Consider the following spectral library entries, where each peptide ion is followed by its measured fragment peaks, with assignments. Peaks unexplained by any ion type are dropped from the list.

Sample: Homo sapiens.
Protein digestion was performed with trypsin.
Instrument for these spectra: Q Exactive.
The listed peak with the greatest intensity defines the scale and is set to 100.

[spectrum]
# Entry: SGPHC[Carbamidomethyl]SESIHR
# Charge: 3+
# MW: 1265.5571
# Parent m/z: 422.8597
# mass/charge;INTENSITY %;ion
156.591;10.8;y2++
157.108;8.7;y1-H2O
158.092;12.3;y1-NH3
175.118;100.0;y1
294.167;6.3;y2-H2O
312.177;83.7;y2
425.254;14.0;y3
495.265;12.3;y4-NH3
512.290;44.0;y4
728.368;9.5;y6
888.396;10.4;y7
Assignment confidence: 99%